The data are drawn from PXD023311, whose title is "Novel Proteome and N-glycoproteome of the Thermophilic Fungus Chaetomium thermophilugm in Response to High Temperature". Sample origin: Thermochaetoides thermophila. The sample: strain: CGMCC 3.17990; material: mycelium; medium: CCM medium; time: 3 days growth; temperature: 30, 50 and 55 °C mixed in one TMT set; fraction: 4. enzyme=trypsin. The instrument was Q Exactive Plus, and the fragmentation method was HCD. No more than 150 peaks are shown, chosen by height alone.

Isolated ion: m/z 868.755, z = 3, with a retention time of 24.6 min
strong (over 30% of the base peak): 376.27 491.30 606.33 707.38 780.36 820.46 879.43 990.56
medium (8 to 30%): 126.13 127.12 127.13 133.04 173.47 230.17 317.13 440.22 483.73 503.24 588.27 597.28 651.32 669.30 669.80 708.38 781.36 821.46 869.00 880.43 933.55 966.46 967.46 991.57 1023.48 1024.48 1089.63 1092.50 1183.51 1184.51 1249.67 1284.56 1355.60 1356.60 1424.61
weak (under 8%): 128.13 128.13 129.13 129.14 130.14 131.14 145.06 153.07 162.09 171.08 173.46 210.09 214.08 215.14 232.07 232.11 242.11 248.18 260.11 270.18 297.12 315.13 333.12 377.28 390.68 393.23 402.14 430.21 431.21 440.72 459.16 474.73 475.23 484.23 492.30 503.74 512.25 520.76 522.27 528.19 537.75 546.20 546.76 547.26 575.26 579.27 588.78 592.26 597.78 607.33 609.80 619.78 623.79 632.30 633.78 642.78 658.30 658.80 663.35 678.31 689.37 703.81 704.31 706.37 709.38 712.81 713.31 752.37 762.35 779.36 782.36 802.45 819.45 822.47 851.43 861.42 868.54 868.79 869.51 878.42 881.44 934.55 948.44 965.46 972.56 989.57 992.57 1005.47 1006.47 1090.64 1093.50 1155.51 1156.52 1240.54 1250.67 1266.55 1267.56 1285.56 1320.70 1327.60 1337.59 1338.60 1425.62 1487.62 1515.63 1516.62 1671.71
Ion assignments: 376.27 -> y1 | 491.30 -> y2 | 606.33 -> y3 | 707.38 -> y4 | 820.46 -> y5 | 933.55 -> y6 | 990.56 -> y7 | 1089.63 -> y8 | 1249.67 -> y9 | 1320.70 -> y10 | 393.23 -> b1 | 522.27 -> b2 | 651.32 -> b3 | 780.36 -> b4 | 879.43 -> b5 | 966.46 -> b6 | 1023.48 -> b7 | 1183.51 -> b8 | 1284.56 -> b9 | 1355.60 -> b10 | 1515.63 -> b11 | 1671.71 -> b13 | 689.37 -> y4-H2O | 802.45 -> y5-H2O | 972.56 -> y7-H2O | 762.35 -> b4-H2O | 861.42 -> b5-H2O | 948.44 -> b6-H2O | 1005.47 -> b7-H2O | 1266.55 -> b9-H2O | 1337.59 -> b10-H2O | 752.37 -> a4 | 851.43 -> a5 | 1155.51 -> a8 | 1327.60 -> a10 | 145.06 -> internal SG | 215.14 -> internal IT | 232.07 -> internal AC[Carbamidomethyl] | 232.11 -> internal C[Carbamidomethyl]V-CO | 260.11 -> internal C[Carbamidomethyl]V | 270.18 -> internal VGL | 317.13 -> internal C[Carbamidomethyl]VG | 333.12 -> internal C[Carbamidomethyl]TA | 430.21 -> internal C[Carbamidomethyl]VGL | 133.04 -> imm(C(cam)) | 230.17 -> tag ion | 126.13 -> reporter ion | 127.12 -> reporter ion | 127.13 -> reporter ion | 128.13 -> reporter ion | 128.13 -> reporter ion | 129.13 -> reporter ion | 129.14 -> reporter ion | 130.14 -> reporter ion | 131.14 -> reporter ion | 377.28 -> y1 13C | 492.30 -> y2 13C | 607.33 -> y3 13C | 708.38 -> y4 13C | 709.38 -> y4 13C2 | 781.36 -> b4 13C | 821.46 -> y5 13C | 822.47 -> y5 13C2 | 880.43 -> b5 13C | 881.44 -> b5 13C2 | 934.55 -> y6 13C | 967.46 -> b6 13C | 991.57 -> y7 13C | 992.57 -> y7 13C2 | 1006.47 -> b7-H2O 13C | 1024.48 -> b7 13C | 1090.64 -> y8 13C | 1156.52 -> a8 13C | 1184.51 -> b8 13C | 1250.67 -> y9 13C | 1267.56 -> b9-H2O 13C | 1285.56 -> b9 13C | 1338.60 -> b10-H2O 13C | 1356.60 -> b10 13C
Candidates:
1. [TMT6plex]-YEEEVSGC[Carbamidomethyl]TAC[Carbamidomethyl]VGLITDDK[TMT6plex]: very strong, 99%
Elemental formula: C104[13C]8H180N24[15N]2O40S2
Bond coverage: 18 of 18
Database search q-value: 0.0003
Species: Chaetomium thermophilum